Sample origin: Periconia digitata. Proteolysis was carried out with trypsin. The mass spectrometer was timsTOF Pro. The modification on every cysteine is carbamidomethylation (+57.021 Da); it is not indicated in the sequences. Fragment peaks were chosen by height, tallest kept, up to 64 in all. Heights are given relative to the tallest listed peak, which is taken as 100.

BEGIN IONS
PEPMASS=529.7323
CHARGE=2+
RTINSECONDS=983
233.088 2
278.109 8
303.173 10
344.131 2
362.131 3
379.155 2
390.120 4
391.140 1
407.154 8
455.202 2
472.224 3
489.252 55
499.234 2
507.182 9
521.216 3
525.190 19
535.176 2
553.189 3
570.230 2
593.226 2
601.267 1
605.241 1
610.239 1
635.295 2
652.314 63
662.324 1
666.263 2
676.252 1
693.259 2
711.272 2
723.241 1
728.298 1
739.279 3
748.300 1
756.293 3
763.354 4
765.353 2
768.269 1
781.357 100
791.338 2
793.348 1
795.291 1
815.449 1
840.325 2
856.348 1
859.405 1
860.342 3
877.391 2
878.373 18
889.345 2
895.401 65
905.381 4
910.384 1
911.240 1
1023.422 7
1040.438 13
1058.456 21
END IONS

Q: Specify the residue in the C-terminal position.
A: That is arginine (R).

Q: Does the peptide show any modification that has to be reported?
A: No, nothing to report.

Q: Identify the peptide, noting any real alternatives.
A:
1. YNEYWGAR (confident, 99%)

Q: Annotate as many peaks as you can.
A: {"b2": 278.109, "y3": 303.173, "a3": 379.155, "b3-NH3": 390.120, "b3": 407.154, "y4-NH3": 472.224, "y4": 489.252, "precursor-NH3 2+": 521.216, "b4-NH3": 553.189, "y5-NH3": 635.295, "y5": 652.314, "a5": 728.298, "b5": 756.293, "y6-H2O": 763.354, "y6": 781.357, "b6-H2O": 795.291, "y7-H2O": 877.391, "y7-NH3": 878.373, "y7": 895.401, "precursor": 1058.456}

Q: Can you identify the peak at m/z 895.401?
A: The ion at m/z 895.401 is y7, corresponding to the last 7 residues (NEYWGAR), charge 1+.

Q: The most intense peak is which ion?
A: m/z 781.357 is assigned as y6, that is, the last 6 residues (EYWGAR), charge 1+.

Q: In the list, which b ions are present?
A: b2, b3 and b5.